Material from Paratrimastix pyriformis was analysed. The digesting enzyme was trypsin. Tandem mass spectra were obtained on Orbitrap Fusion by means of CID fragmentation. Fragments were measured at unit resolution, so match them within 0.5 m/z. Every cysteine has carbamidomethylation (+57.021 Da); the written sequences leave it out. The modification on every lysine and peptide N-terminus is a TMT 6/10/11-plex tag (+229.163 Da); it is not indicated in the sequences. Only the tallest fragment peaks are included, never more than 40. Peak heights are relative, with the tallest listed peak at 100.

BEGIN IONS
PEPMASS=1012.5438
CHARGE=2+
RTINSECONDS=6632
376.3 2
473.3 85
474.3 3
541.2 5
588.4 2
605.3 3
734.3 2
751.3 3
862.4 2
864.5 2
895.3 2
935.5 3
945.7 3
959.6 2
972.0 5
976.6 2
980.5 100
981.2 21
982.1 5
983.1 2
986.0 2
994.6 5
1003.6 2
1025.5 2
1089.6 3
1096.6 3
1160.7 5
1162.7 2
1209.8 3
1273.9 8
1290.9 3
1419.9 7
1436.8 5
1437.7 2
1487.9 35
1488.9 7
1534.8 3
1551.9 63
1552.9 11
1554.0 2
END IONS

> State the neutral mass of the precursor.
The value is 2023.073 Da, the product of (m/z − 1.00728) and 2.

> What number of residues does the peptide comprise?
Number of residues: 14.

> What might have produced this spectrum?
M(+15.99)LDEGANLAIYDPK
Confidence: near certain, 99%

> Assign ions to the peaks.
mz,ion
376.3,y1
473.3,y2
474.3,y2+i
588.4,y3
605.3,b3
734.3,b4
751.3,y4
864.5,y5
935.5,y6
976.6,b7
1089.6,b8
1160.7,b9
1273.9,b10 or y10-NH3
1290.9,y10
1436.8,b11
1437.7,b11+i
1551.9,b12
1552.9,b12+i

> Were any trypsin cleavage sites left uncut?
Count: 0.